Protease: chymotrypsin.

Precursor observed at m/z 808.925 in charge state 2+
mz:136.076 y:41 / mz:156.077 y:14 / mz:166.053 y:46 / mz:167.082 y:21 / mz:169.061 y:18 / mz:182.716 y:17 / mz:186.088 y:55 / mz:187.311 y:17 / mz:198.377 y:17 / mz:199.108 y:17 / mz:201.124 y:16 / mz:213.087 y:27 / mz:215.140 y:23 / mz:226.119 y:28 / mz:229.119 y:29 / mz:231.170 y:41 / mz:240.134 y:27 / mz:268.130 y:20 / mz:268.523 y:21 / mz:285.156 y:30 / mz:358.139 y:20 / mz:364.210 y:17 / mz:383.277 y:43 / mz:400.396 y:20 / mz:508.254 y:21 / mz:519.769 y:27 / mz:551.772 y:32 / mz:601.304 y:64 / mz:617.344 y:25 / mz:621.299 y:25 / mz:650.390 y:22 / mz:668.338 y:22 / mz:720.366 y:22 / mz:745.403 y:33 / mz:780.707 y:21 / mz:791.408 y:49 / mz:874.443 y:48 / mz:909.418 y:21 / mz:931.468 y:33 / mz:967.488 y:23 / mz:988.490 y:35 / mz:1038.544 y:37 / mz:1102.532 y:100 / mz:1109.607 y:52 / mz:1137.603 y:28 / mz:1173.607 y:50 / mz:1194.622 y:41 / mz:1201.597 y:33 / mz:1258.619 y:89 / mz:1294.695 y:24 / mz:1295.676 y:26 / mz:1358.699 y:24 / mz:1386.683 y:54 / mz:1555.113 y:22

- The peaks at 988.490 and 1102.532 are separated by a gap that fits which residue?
  Observed difference: 114.042. Matching residue: asparagine (N). Residue mass: 114.043.

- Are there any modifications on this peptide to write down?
  Yes, namely oxidation on M5.

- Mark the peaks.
  y2	231.17
b3	383.28
b5	617.34
b6	745.40
b7	874.44
b8	931.47
b9	988.49
b10	1102.53
b10^2	551.77
b11	1201.60
b11^2	601.30
b12	1258.62
b13	1386.68
b11-64	1137.60
b12-64	1194.62
b12-17^2	621.30
a11	1173.61
internal VGQ	285.16
internal EGGN	358.14

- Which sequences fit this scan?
  RIISM(+15.99)QEGGNVGQVL
ID confidence: high, 99%

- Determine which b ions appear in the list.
  b3, b5, b6, b7, b8, b9, b10, b11, b12 and b13.

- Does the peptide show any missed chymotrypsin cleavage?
  No.